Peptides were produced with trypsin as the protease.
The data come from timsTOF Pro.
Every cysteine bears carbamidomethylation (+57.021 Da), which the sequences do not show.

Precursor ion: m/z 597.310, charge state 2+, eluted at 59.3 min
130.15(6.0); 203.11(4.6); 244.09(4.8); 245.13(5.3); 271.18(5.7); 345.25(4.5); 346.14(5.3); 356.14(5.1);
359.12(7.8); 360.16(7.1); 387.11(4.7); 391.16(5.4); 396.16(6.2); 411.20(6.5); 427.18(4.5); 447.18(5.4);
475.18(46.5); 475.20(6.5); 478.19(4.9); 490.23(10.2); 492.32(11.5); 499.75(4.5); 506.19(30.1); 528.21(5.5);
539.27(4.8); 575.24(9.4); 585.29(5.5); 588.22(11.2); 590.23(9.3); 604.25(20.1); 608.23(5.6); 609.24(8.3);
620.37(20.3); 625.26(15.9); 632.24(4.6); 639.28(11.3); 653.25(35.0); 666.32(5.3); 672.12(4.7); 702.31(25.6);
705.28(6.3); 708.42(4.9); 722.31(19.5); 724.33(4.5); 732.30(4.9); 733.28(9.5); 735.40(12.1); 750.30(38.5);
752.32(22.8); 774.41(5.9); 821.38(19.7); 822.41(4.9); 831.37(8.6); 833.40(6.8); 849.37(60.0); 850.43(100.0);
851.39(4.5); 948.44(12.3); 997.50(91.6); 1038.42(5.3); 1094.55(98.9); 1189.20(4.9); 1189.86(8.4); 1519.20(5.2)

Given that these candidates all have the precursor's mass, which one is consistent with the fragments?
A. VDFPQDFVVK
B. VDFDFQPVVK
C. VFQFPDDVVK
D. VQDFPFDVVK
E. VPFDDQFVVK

Answer: E
The b and y ions that match come to 7 for A, 5 for B, 4 for C, 5 for D and 10 for E.

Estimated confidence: high, 99%
Matched peaks:
- 245.13: int PF
- 345.25: y3
- 360.16: int PFD
- 391.16: int DQF
- 475.18: int PFDD
- 490.23: int DQFV
- 492.32: y4
- 506.19: int FDDQ
- 539.27: y9-NH3 2+
- 620.37: y5
- 702.31: b6
- 735.40: y6
- 750.30: int PFDDQF
- 821.38: a7
- 831.37: b7-H2O
- 833.40: y7-NH3
- 849.37: b7
- 850.43: y7
- 948.44: b8
- 997.50: y8
- 1094.55: y9